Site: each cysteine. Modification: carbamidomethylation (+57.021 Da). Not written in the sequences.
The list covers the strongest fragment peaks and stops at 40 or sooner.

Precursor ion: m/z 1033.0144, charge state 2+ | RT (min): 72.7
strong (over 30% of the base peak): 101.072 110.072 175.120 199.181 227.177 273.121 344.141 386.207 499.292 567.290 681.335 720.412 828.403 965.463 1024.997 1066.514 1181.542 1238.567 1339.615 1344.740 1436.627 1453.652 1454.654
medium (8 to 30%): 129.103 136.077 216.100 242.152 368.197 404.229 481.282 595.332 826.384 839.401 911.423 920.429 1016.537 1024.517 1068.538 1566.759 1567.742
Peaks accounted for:
175.120: y1 +R
404.229: y3 +TQ
567.290: y4 +Y
681.335: y5 +N
828.403: y6 +F
965.463: y7 +H
1066.514: y8 +T
1181.542: y9 +N[Deamidated]
1238.567: y10 +G
1339.615: y11 +T
1453.652: y12 +N
1566.759: y13 +I
227.177: b2 +IL
499.292: b5 +GSQ
1436.627: y12-NH3
839.401: y14-NH3++
911.423: y16-NH3++
481.282: b5-H2O
199.181: a2
216.100: int SQ
242.152: int QI
273.121: int GSQ
386.207: int LGSQ
101.072: immonium Q
110.072: immonium H
136.077: immonium Y
1454.654: y12 isotope
Sequence: ILGSQINTGN[Deamidated]THFNYTQR
Conf.: 99%
Calculated mass: 2064.0025 Da | Intensity explained: 77% | Backbone bonds with an ion: 13 of 17 | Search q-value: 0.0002 | Source protein: Aldehyde dehydrogenase (NAD(P)(+)) (ALD5, A0A1D8PGT5) | Location: 140-157 | Protein's organism: Candida albicans | Residues the ladder does not order: G3-Q5, T16-Q17

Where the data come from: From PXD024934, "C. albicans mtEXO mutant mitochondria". The biological material was derived from Candida albicans. Recorded for this sample: material: isolated mitochondria; extract: FASP trypsin digest. Enzymatic digestion was performed using trypsin. MS2 spectra: HCD, acquired on LTQ Orbitrap Elite.